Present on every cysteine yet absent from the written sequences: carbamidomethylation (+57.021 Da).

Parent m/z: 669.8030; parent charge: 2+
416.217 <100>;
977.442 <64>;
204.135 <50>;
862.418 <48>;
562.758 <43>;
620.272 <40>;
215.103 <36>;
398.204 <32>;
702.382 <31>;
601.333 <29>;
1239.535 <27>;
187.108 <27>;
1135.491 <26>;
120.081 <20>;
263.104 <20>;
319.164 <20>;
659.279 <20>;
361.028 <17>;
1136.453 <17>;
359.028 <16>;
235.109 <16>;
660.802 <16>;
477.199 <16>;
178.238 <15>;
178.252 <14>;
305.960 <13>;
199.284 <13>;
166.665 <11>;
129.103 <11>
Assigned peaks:
120.081 imm(F)
129.103 y1-18
187.108 a2
204.135 y2
215.103 b2
235.109 int. DF-28
263.104 int. DF
319.164 y3
398.204 y4-18
416.217 y4
477.199 b4
562.758 y10(2+)
601.333 y6
620.272 y11(2+)
660.802 prec-18(2+)
702.382 y7
862.418 y8
977.442 y9
1239.535 y11
Likeliest peptide: VDFDCTGKPN(+0.98)GK
Assignment confidence: 0.99
PTMs: deamidation on N10 | Chemical formula: C56H87N15O21S | Precursor error: -0.5 ppm | Matched intensity: 80% | Cleavages seen: 9 of 11 | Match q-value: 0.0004 | Protein: Chitin-binding type-2 domain-containing protein (C39D10.7, Q18529) | Position in protein: 415-426 | Measured neutral mass: 1337.591 Da | Stretches of unproven order: G7-K8, G11-K12

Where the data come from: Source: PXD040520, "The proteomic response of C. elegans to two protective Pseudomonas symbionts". The sample comes from Caenorhabditis elegans. Sample conditions: material: whole body; genotype: wild type; treatment: Pseudomonas lurida MYb11; time: 12 h post L4 (young adult); medium: peptone-free medium plates. Digestion of the proteins employed trypsin. These are HCD spectra acquired on Orbitrap Fusion Lumos.